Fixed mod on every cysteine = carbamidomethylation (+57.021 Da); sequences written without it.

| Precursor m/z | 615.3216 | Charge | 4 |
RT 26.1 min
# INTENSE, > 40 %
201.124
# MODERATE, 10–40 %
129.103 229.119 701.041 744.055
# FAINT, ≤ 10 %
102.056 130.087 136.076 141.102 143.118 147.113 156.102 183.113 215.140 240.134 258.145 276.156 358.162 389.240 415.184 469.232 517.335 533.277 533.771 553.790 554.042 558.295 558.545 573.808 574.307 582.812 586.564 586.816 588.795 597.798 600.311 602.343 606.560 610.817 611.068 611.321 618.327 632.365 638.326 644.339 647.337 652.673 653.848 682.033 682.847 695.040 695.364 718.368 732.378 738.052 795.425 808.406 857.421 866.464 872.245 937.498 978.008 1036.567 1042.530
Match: DLEGLSQRHEEKVAAYDKLEK, 99%
Theoretical neutral mass: 2457.2500 Da; Cleavages seen: 14 of 20; Protein match: Myosin-9 (MYH9, P35579); Residues: 1393-1413; Taxon: Homo sapiens; Order taken from the database: S6-K12
What each peak is: immonium E at 102.056 | y1-H2O at 129.103 | y1-NH3 at 130.087 | immonium Y at 136.076 | y1 at 147.113 | a2 at 201.124 | b2 at 229.119 | y2-H2O at 258.145 | y2 at 276.156 | b3 at 358.162 | y3 at 389.240 | b4 at 415.184 | y4 at 517.335 | y19(4+) at 558.295 | y19(4+) 13C at 558.545 | y20(4+) at 586.564 | y20(4+) 13C at 586.816 | precursor-H2O(4+) at 610.817 | precursor-NH3(4+) at 611.068 | precursor-NH3(4+) 13C at 611.321 | y5 at 632.365 | y16(3+) at 644.339 | y17(3+) at 682.033 | y18(3+) at 701.041 | y19(3+) at 744.055 | y6 at 795.425 | y7 at 866.464 | y8 at 937.498 | y9 at 1036.567

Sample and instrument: Species of origin: Homo sapiens. The sample: strain: HUVEC; material: endothelial cell lysate immunoprecipitate; treatment: VEGF; time: 60 min; method: nanoLC-MS/MS Q Exactive, label-free DDA. Proteins were subjected to digestion with trypsin. The fragments were produced by HCD.